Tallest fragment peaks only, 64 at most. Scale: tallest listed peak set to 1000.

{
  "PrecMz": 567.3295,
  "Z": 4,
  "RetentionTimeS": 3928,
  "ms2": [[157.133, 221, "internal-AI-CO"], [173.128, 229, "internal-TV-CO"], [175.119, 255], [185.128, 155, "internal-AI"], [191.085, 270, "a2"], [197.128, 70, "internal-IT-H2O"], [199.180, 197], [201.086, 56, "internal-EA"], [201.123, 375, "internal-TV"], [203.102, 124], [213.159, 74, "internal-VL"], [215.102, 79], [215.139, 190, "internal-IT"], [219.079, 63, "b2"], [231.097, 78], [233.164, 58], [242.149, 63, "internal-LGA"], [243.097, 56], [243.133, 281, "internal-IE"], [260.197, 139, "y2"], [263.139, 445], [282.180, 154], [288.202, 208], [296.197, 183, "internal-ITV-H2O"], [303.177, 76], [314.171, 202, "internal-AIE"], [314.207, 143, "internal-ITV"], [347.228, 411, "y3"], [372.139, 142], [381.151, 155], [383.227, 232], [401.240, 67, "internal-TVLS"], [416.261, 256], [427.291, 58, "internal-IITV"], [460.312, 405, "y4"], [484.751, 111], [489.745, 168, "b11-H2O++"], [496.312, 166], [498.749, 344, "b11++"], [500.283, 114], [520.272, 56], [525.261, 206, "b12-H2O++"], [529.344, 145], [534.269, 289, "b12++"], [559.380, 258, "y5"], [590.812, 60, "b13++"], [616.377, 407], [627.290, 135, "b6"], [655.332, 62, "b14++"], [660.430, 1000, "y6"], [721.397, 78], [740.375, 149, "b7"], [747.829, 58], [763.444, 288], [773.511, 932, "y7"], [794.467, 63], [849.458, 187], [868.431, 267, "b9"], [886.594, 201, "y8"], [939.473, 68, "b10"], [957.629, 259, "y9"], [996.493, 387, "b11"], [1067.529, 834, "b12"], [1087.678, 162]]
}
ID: SMTGHLLGAAGAIEAIITVLSIK [very high]
Mods: none; Formula: C101H176N26O30S; Calculated monoisotopic mass: 2265.2766 Da; Bond coverage: 16 of 22; From protein: 3-oxoacyl-[acyl-carrier-protein] synthase 2 (Cthe_0932, A3DDY7); Neutral mass: 2265.289 Da; Order taken from the database: S1-M2, T3-L6, G8-A9, I22-K23

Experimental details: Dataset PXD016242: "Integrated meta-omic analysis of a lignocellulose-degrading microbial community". The protease used was trypsin. These are HCD spectra acquired on Q Exactive.